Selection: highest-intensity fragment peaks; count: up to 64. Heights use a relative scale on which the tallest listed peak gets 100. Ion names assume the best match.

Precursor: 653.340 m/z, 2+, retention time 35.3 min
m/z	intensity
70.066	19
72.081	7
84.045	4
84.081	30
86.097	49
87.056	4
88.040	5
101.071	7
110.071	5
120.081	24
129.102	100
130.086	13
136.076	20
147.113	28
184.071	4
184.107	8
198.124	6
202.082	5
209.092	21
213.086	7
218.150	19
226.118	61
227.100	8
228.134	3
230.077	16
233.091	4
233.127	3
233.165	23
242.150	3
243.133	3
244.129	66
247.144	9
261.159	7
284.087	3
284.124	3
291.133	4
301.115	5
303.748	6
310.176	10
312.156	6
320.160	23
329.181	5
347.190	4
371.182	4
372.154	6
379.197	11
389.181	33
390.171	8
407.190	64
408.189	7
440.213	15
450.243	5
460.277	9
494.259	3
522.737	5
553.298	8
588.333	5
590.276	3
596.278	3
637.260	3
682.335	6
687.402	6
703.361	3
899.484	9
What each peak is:
  70.07 imm P
  72.08 imm V
  84.05 imm E-H2O
  84.08 imm K-NH3
  86.10 imm L/I
  88.04 a1
  101.07 imm Q
  129.10 y1-H2O
  130.09 y1-NH3
  136.08 imm Y
  147.11 y1
  213.09 int. PD
  218.15 y2
  226.12 b2-H2O
  227.10 b2-NH3
  228.13 int. VQ
  242.15 int. QL
  243.13 int. LE
  244.13 b2
  312.16 int. PDV
  329.18 y3-H2O
  347.19 y3
  379.20 a3
  389.18 b3-H2O
  390.17 b3-NH3
  407.19 b3
  440.21 int. PDVQ
  450.24 y8 2+
  460.28 y4
  553.30 int. PDVQL
  588.33 y5
  682.34 int. PDVQLE
  687.40 y6
  899.48 y8
Candidates:
* DKYPDVQLEAK: 0.99
Modifications: none; Calculated mass: 1304.6612 Da; Backbone bonds with an ion: 8 of 10; Observed mass: 1304.665 Da; Residues whose order the peaks leave open: D1-K2, P4-D5

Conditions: Material from Fructobacillus tropaeoli was analysed. Experimental condition: strain: CRL 2034; material: cell-free extract; medium: MRSf; time: 24 h growth; extract: size-exclusion chromatography selenium peak fraction, trypsin digest. Digest: trypsin. The mass spectrometer used was Q Exactive HF, with HCD as the fragmentation method.